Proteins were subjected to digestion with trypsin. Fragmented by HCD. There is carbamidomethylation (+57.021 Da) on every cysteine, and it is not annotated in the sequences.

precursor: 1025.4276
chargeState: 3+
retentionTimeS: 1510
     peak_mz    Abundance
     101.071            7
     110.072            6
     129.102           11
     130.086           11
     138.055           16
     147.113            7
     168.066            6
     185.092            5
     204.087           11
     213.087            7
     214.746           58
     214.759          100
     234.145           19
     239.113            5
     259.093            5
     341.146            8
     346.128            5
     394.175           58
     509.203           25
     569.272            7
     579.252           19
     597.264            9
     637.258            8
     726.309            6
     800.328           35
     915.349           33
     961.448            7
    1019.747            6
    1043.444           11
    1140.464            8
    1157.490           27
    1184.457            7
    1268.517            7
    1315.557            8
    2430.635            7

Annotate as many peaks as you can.
101.071 imm Q, 110.072 imm H, 129.102 y1-H2O, 130.086 y1-NH3, 147.113 y1, 213.087 b2-H2O, 234.145 y2, 239.113 TH internal, 259.093 EE internal, 341.146 b3-H2O, 394.175 y3, 509.203 y4, 569.272 a5, 579.252 y9++, 597.264 b5, 637.258 y5, 726.309 b6, 800.328 y6, 915.349 y7, 1019.747 p-NH3+++, 1043.444 y8, 1140.464 y9-NH3, 1157.490 y9, 1184.457 b10-H2O, 1268.517 y10-NH3, 1315.557 b11

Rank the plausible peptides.
1. ETQTHENM[Oxidation]SQLSEEEQNKDYQDCSK (confident, 99%)

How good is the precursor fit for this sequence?
Taking 1025.4244 as the calculated m/z, the error equals +3.1 ppm.

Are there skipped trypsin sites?
n = 1; after K18.